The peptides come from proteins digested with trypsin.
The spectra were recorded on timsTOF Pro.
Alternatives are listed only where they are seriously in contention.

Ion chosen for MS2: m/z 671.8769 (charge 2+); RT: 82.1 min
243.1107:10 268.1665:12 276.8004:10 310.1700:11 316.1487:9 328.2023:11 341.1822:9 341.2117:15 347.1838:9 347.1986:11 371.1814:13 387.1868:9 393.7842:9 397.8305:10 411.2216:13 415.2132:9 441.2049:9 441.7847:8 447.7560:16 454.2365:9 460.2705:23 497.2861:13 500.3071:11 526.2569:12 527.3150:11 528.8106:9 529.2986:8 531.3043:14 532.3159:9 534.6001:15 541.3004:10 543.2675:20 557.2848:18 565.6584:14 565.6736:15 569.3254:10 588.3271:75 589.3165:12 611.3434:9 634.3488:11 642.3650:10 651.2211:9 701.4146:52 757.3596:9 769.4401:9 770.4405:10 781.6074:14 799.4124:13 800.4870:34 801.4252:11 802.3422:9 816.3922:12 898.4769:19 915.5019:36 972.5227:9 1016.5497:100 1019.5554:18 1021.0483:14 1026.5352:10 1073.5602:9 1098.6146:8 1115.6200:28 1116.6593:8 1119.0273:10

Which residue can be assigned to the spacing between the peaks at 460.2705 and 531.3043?
The spacing comes out at 71.0338. That corresponds to alanine (A), residue mass 71.0371.

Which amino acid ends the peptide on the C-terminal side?
K, lysine.

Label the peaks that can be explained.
[(347.1838, "y3"), (460.2705, "y4"), (531.3043, "y5"), (588.3271, "y6"), (701.4146, "y7"), (800.4870, "y8"), (915.5019, "y9"), (1016.5497, "y10"), (1115.6200, "y11"), (543.2675, "b5"), (898.4769, "y9-NH3"), (1098.6146, "y11-NH3"), (310.1700, "b3-NH3"), (411.2216, "b4-NH3"), (526.2569, "b5-NH3"), (316.1487, "internal VTD"), (341.2117, "internal VLGA"), (415.2132, "internal VTDV")]

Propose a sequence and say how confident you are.
NLVTDVLGALEAK (prob. 0.99)

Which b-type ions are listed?
b5.

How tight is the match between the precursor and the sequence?
The m/z should be 671.8825 in theory, so the error is -8.3 ppm.

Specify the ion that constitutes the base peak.
At m/z 1016.5497: y10, corresponding to the last 10 residues (TDVLGALEAK), charge 1+.